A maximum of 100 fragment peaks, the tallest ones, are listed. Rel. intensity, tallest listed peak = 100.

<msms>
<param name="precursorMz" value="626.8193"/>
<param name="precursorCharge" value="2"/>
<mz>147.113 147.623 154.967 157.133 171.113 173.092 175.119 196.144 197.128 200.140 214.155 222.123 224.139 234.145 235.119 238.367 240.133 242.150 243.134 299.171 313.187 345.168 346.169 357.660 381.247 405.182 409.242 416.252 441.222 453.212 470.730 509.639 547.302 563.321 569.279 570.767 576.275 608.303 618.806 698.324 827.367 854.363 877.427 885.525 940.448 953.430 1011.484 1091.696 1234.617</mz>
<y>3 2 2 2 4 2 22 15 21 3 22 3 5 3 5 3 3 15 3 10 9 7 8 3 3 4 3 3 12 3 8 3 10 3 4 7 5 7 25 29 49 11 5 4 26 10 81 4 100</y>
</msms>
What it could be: {"QLALEEQHER": "99%"}
Mods: none
Calculated mass: 1251.6208 Da
Precursor error: +2.6 ppm
Protein match: HECT domain E3 ubiquitin protein ligase 4 (Hectd4, E9Q2E4)
Measured neutral mass: 1251.624 Da
Peak labels:
- y1, 175.119
- a2, 214.155
- b2-H2O, 224.139
- b2, 242.150
- internal LE, 243.134
- b3, 313.187
- y6-H2O^2, 405.182
- b4-NH3, 409.242
- y3, 441.222
- y7^2, 470.730
- y4, 569.279
- y5, 698.324
- y6, 827.367
- y7, 940.448
- y8, 1011.484

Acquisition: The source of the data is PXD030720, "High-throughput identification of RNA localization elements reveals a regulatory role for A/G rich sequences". The material is from Mus musculus. Sample details: material: RNA pull-down eluate from differentiated neuronal cell lysate; extract: desthiobiotinylated RNA affinity purification. The proteins underwent trypsin digestion. Recorded on Q Exactive HF. Fragment m/z values are singly charged equivalents where a charge could be assigned, and as recorded otherwise.